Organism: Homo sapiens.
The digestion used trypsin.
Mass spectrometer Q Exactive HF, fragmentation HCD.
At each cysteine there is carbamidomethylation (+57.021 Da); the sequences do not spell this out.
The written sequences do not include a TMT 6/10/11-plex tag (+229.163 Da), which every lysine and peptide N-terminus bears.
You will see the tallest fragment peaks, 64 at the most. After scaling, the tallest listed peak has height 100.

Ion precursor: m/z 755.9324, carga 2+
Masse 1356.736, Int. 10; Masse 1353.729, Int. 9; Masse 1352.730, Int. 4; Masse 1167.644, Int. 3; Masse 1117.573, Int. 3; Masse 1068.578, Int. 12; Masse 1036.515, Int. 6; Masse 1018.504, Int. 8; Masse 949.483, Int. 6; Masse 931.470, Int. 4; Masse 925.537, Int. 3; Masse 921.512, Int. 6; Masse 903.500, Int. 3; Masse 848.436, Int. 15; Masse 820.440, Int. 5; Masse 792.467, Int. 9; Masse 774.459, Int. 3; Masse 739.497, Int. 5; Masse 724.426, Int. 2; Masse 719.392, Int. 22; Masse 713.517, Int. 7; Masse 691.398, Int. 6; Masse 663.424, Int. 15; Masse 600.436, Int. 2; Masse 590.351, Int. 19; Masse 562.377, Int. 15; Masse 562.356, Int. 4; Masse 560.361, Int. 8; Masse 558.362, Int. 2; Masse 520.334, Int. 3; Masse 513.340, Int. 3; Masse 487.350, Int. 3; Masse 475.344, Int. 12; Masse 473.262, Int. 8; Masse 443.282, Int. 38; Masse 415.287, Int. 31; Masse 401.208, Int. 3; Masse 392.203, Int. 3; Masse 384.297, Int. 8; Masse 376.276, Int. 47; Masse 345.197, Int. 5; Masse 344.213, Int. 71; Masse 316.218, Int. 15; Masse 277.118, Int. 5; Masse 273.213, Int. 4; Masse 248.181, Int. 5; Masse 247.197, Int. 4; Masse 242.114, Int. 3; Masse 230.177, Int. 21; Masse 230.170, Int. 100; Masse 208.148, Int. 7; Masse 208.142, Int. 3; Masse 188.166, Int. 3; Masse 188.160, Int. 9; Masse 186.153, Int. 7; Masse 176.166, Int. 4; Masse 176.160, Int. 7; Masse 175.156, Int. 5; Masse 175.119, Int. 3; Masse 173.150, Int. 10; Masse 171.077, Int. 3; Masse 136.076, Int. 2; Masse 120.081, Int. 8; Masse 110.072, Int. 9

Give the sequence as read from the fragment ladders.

Precursor: m/z 755.9324; charge: 2+; neutral mass: 1509.850 Da.

y ions in order from the C-terminus, measured from water plus a proton (19.018):
y1 376.276: +357.258 = K(+229.16)
y2 475.344: +99.068 = V
y3 562.377: +87.033 = S
y4 663.424: +101.047 = T
y5 792.467: +129.043 = E
y6 921.512: +129.045 = E
y7 1068.578: +147.066 = F
y8 1167.644: +99.066 = V
From the last y ion to the whole peptide (MH+): 343.21 = N with the terminal +229.16

b series read N-terminus first; origin at a proton (1.007):
b1 344.213: +343.206 = N with the terminal +229.16
b2 443.282: +99.069 = V
b3 590.351: +147.069 = F
b4 719.392: +129.041 = E
b5 848.436: +129.044 = E
b6 949.483: +101.047 = T
b7 1036.515: +87.032 = S
Spacing between the final b ion and MH+ minus water: 456.33 = tentatively K(+229.16) + V, order unknown

We match the spectrum to NVFEETSVK, calculated mass 1509.844 Da.

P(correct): 99%
Peak assignments: y1 (376.276), y2 (475.344), y3 (562.377), y4 (663.424), y5 (792.467), y6 (921.512), y7 (1068.578), y8 (1167.644), b1 (344.213), b2 (443.282), b3 (590.351), b4 (719.392), b5 (848.436), b6 (949.483), b7 (1036.515), y5-H2O (774.459), y6-H2O (903.500), b6-H2O (931.470), b7-H2O (1018.504), b8-H2O (1117.573), a1 (316.218), a2 (415.287), a3 (562.356), a4 (691.398), a5 (820.440), int FE (277.118), imm F (120.081), cleaved tag (230.170)